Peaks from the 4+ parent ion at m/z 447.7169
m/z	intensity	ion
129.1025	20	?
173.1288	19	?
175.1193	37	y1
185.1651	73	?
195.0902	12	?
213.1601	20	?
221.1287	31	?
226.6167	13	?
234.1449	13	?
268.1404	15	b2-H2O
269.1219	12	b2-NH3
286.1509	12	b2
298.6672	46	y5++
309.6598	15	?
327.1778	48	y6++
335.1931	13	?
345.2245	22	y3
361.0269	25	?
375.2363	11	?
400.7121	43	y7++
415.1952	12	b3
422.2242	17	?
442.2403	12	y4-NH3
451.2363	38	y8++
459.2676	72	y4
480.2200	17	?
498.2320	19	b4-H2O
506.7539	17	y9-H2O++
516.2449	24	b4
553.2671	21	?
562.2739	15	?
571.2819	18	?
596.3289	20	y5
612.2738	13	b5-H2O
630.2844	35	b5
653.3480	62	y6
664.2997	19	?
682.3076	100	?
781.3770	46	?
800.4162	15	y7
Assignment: ERETNQETFGHNAVR
Conf.: 99%
Elemental formula: C73H114N26O27; Mass error: +2.1 ppm; Explained intensity: 53%; Backbone bonds with an ion: 11 of 14; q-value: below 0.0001; Observed mass: 1786.838 Da; Residues whose order the peaks leave open: E1-R2, Q6-E7, A13-V14
Likely interfering peptide: IVEMSTSK (2+, m/z 447.73): b2 at 213.1601 | y2 at 234.1449 | y3 at 335.1931 | y4 at 422.2242 | y5 at 553.2671 | y6 at 682.3076 | y7 at 781.3770

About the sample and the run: Protein digestion was performed with trypsin. Precursor fragmentation: HCD.